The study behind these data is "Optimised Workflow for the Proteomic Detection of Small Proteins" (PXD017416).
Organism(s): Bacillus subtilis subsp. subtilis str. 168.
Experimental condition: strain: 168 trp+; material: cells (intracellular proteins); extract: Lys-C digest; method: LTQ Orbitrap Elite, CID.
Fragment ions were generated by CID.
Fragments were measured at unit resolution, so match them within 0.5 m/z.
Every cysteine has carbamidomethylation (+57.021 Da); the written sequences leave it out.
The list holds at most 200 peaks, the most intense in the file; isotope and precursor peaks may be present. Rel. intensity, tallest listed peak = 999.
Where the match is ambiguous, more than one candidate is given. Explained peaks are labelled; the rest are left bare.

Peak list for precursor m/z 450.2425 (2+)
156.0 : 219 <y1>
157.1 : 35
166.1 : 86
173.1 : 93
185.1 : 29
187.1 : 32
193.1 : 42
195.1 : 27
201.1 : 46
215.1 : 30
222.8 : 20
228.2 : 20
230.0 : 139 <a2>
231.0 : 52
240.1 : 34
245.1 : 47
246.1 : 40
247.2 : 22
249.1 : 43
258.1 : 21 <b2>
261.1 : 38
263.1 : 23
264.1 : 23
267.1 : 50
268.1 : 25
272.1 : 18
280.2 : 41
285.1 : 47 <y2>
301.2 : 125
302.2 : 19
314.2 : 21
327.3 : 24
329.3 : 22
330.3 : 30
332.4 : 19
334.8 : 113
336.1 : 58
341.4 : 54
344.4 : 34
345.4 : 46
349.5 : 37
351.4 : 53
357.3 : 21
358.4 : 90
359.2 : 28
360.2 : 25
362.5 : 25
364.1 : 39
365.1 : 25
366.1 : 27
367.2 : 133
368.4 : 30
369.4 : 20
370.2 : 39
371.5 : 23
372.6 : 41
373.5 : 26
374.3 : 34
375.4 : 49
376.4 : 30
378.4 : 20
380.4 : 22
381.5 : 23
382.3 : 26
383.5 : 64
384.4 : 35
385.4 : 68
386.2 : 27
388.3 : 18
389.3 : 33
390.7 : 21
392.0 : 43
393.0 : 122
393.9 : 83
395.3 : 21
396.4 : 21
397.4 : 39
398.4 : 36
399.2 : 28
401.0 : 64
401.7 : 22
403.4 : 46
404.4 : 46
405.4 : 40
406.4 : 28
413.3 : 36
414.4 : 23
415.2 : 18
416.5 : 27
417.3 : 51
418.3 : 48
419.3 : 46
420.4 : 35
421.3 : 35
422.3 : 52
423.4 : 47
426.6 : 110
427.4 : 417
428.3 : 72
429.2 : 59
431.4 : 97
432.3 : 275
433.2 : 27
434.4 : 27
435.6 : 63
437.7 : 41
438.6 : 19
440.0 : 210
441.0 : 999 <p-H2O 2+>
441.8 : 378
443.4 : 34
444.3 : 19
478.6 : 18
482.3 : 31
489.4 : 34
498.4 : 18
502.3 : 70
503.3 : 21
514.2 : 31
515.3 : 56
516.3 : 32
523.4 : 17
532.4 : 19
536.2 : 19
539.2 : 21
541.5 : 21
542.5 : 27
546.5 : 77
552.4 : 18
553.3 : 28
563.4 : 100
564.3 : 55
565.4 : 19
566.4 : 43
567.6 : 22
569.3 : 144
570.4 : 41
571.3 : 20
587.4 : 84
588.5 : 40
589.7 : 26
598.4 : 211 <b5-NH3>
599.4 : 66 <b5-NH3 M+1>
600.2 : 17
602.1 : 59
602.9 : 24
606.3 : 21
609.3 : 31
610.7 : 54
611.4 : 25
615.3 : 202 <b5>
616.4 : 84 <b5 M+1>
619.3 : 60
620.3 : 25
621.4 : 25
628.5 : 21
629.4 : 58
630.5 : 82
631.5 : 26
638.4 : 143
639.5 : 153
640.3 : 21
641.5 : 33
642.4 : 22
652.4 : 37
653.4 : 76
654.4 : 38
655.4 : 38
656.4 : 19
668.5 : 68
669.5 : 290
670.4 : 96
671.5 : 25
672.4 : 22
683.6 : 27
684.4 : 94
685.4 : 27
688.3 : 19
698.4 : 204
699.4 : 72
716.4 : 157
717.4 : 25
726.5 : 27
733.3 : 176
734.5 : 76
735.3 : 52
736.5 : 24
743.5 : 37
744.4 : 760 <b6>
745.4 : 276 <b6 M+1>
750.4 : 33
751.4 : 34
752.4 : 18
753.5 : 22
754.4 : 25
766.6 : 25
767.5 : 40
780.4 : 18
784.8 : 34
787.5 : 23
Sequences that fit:
1) RTIMLEH (likely, 75%)
2) something else (unlikely, 25%)
Neutral mass: 898.470 Da